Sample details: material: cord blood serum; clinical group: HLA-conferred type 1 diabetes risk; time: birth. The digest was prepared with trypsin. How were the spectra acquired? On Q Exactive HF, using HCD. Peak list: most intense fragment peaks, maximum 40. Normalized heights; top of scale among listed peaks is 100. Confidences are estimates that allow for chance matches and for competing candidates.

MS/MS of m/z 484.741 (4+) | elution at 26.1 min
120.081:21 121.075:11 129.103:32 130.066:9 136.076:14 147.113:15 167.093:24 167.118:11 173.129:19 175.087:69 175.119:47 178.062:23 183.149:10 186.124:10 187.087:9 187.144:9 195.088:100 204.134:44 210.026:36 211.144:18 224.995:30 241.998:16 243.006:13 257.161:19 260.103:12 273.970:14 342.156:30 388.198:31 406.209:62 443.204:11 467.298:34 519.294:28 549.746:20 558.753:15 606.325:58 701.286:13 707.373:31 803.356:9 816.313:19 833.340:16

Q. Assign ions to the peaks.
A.
147.113	y1 +K
204.134	y2 +G
406.209	y3 +W(ox)
519.294	y4 +L
606.325	y5 +S
707.373	y6 +T
195.088	b2 +GH
342.156	b3 +F
443.204	b4 +T
701.286	b6 +EE
816.313	b7 +D
558.753	b10(2+) +KAT
129.103	y1-H2O
186.124	y2-H2O
388.198	y3-H2O
549.746	b10-H2O(2+)
167.093	a2
260.103	internal W(ox)G
120.081	Imm-F

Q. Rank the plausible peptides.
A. GHFTEEDKATITSLW(ox)GK (highly likely)

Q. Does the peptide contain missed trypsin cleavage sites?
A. 1 left uncut: after K8.